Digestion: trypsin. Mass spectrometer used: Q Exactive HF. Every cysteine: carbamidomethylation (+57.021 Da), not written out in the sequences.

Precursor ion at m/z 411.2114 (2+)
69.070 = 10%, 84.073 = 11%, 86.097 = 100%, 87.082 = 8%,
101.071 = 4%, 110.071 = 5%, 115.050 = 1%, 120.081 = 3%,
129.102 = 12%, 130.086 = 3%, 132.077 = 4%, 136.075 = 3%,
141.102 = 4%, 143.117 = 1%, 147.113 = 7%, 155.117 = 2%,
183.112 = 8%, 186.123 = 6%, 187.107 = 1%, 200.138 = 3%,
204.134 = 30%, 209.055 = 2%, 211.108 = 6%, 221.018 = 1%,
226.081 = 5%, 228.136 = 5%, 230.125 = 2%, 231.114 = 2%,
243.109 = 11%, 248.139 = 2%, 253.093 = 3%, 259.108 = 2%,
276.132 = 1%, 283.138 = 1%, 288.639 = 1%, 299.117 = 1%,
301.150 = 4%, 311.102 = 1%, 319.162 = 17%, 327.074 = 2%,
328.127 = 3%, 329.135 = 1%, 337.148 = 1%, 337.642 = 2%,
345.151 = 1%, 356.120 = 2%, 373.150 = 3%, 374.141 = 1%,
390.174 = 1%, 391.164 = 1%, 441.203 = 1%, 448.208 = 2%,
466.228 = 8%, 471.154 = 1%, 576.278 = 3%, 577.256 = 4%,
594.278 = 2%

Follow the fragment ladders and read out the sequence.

With m/z 411.2114 and charge 2+, the precursor has a neutral mass of 820.408 Da.

y ladder, starting at 19.018 for water plus a proton, read from the C-terminus:
y1 147.113: +128.095 = K
y2 204.134: +57.021 = G
y3 319.162: +115.028 = D
y4 466.228: +147.066 = F
y5 594.278: +128.050 = Q
Going from the last y ion to the whole peptide (MH+): 227.14 = possibly A + R, or L/I + N, or Q + V (order not shown)

That gives [gap 227.14]QFDGK; these steps do not settle the rest.

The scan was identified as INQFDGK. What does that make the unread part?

The gap of 227.14 is IN, calculated 227.127.
Peptide mass: 820.408 Da (calculated).

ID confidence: very strong
Ions assigned: 86.097 is imm L/I, 204.134 is y2, 319.162 is y3, 129.102 is y1-H2O, 243.109 is NQ internal, 466.228 is y4, 147.113 is y1, 211.108 is b2-NH3, 186.123 is y2-H2O, 228.136 is b2, 577.256 is y5-NH3, 301.150 is y3-H2O, 101.071 is imm Q, 130.086 is y1-NH3, 200.138 is a2, 576.278 is y5-H2O, 120.081 is imm F, 594.278 is y5, 248.139 is QF-CO internal, 390.174 is NQF internal, 276.132 is QF internal, 187.107 is y2-NH3, 391.164 is QFD internal, 288.639 is y5-H2O 2+